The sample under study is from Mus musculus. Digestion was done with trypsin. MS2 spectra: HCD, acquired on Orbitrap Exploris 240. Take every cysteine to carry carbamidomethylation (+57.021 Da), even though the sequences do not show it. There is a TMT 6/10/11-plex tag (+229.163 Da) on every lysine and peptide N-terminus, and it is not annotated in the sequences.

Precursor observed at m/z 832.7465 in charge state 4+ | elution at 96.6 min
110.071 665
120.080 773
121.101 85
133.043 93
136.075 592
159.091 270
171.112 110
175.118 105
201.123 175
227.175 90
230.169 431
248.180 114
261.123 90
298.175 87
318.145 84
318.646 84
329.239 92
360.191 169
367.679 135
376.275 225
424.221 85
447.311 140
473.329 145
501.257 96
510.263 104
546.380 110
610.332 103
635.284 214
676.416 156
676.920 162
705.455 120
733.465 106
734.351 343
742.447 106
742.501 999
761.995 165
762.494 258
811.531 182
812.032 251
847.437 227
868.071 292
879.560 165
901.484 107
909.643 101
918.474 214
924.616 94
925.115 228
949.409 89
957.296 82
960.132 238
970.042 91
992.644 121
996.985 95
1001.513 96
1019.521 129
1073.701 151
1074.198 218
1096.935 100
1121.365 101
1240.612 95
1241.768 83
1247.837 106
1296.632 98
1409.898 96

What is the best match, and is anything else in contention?
* MNCVLATYGGIALLVLYFKLRPK (near certain)

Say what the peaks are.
{"120.080": "imm F", "136.075": "imm Y", "230.169": "tag ion", "734.351": "b4", "868.071": "y10^2", "762.494": "y8^2 M+1", "812.032": "y9^2 M+1", "960.132": "y12^2", "847.437": "b5", "376.275": "y1", "1074.198": "y15^2 M+1", "635.284": "b3", "918.474": "b6", "811.531": "y9^2", "761.995": "y8^2", "1073.701": "y15^2", "473.329": "y2", "1019.521": "b7", "705.455": "y7^2", "171.112": "internal-GI", "1296.632": "b10", "1409.898": "y7", "1001.513": "b7-H2O", "924.616": "y11^2", "133.043": "imm C(cam)", "227.175": "internal-LL", "424.221": "internal-LYF"}

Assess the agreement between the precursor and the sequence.
-0.4 ppm, based on a calculated m/z of 832.7469.

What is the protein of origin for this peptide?
ATP synthase F(0) complex subunit k, mitochondrial (Atp5mk, Q78IK2), residues 28 to 50.

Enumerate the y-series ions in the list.
y1, y2, y7, y8, y9, y10, y11, y12 and y15.

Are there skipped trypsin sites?
Cleavage did not occur after K19; the total is 1.